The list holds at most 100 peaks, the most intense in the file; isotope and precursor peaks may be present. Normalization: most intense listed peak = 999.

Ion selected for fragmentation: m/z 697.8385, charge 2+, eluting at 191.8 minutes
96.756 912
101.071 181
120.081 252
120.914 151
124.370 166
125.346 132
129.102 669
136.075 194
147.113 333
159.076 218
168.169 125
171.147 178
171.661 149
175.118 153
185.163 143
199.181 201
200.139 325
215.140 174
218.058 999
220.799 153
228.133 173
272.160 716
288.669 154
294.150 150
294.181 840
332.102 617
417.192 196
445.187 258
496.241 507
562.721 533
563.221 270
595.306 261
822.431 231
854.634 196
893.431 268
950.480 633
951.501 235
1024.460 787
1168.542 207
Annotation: 101.071 = imm(Q); 120.081 = imm(F); 129.102 = y1-H2O; 147.113 = y1; 218.058 = b2; 294.181 = y2; 332.102 = b3; 417.192 = a4; 445.187 = b4; 496.241 = y4; 595.306 = y5; 822.431 = y7; 950.480 = y8
Proposed sequence: GC[Carbamidomethyl]NIQQVVSDFK
Conf.: secure, 99%
Also possible: none
Modifications: carbamidomethylation on C2 | Monoisotopic mass: 1393.6660 Da | Share of listed intensity explained: 46% | Bonds covered: 8 of 11 | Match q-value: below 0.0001 | Protein: K Homology domain-containing protein (TRIADDRAFT_26766, B3S083) | Residues: 867-878

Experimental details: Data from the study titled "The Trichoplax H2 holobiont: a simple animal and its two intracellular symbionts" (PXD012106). The sample analysed here came from Trichoplax sp. H2. Experimental condition: material: whole animals. Digestion was done with trypsin. Acquisition: HCD on Q Exactive.